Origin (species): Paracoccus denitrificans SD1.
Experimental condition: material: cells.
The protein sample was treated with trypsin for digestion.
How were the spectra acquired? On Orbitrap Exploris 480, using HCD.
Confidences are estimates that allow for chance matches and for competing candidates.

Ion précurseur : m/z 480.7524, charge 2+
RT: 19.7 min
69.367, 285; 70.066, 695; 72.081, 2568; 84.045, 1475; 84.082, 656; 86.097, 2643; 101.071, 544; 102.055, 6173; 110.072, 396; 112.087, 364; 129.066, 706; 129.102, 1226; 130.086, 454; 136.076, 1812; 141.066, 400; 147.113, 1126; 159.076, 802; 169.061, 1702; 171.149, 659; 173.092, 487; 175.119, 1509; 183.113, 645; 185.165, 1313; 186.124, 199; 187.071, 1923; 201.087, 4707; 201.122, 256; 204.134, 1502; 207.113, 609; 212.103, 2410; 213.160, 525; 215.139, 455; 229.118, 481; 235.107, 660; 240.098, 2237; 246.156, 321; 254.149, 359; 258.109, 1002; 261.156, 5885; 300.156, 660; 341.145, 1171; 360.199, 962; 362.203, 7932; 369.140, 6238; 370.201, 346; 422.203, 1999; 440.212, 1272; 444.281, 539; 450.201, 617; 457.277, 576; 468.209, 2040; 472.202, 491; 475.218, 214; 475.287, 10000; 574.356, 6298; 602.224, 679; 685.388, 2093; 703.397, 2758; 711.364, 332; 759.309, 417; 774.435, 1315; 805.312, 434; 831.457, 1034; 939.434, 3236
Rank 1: EGAEVLTGGK
Reliability: 99%
Molecular formula: C40H69N11O16 | Calculated mass: 959.4924 Da | Precursor mass error: -2.2 ppm | Intensity explained: 77% | Organism: Paracoccus denitrificans | Measured neutral mass: 959.490 Da | Order not fixed by the main ion series: none
Peak labels: y1 at 147.113 | y2 at 204.134 | y3 at 261.156 | y4 at 362.203 | y5 at 475.287 | y6 at 574.356 | y7 at 703.397 | y8 at 774.435 | y9 at 831.457 | b2 at 187.071 | b3 at 258.109 | y1-18 at 129.102 | y1-17 at 130.086 | y2-18 at 186.124 | y5-18 at 457.277 | y7-18 at 685.388 | b2-18 at 169.061 | b3-18 at 240.098 | b4-18 at 369.140 | b5-18 at 468.209 | a1 at 102.055 | a2 at 159.076 | internal GA-28 at 101.071 | internal GA at 129.066 | internal AE-28 at 173.092 | internal VL-28 at 185.165 | internal AE at 201.087 | internal EV-28 at 201.122 | internal VL at 213.160 | internal LT at 215.139 | internal EV at 229.118 | internal AEV at 300.156 | imm V at 72.081 | imm E-18 at 84.045 | imm K-17 at 84.082 | imm L/I at 86.097